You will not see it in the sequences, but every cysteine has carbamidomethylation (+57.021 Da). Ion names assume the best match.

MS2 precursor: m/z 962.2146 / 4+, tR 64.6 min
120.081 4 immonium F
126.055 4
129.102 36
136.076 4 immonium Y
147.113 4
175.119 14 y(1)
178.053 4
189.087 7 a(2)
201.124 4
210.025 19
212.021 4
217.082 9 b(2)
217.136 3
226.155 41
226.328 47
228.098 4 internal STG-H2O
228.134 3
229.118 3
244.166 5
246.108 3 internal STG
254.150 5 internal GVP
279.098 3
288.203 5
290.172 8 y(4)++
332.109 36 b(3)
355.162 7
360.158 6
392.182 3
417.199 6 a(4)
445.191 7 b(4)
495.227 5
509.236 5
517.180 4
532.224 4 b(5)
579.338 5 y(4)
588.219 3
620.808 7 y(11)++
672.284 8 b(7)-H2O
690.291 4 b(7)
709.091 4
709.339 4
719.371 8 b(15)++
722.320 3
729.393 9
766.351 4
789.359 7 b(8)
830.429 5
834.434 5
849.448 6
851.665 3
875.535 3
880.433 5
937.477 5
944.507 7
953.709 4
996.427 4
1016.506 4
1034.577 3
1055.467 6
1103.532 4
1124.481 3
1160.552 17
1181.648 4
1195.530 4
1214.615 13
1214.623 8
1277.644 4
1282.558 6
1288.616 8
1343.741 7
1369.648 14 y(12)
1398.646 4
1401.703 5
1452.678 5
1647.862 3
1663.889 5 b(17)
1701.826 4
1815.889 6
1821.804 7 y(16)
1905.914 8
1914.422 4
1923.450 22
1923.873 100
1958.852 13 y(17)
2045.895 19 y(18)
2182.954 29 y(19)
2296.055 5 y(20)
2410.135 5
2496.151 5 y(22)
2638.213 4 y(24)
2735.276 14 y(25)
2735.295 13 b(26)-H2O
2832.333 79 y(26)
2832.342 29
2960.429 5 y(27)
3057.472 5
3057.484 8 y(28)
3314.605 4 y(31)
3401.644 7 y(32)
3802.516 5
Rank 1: SEDLSTGVPKPPAASILHSHSYSDEFGPSGTDFTRR - near certain, 99%
Modifications: none
Formula: C167H253N47O58
Calculated monoisotopic mass: 3844.8293 Da
Precursor error: +0.0 ppm
Matched intensity: 39%
Cleavages seen: 21 of 35
Neutral mass: 3844.829 Da
Residues the ladder does not order: S1-E2, T6-G7, S21-D24, F26-D32, F33-R35
Probably mixed in: MLDYLQGSGETPQTDIR (2+), giving y(2) (288.203); b(3) (360.158); y(6) (729.393); y(9) (1016.506); y(10) (1103.532); y(11) (1160.552); b(11) (1195.530); y(12) (1288.616); y(13) (1401.703)

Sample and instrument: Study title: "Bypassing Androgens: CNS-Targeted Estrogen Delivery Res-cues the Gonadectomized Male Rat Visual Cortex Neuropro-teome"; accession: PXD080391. Organism: Rattus norvegicus. Experimental condition: strain: Brown Norway; material: visual cortex; treatment: orchiectomy. The proteins underwent trypsin digestion. Spectrometer: Orbitrap Exploris 480.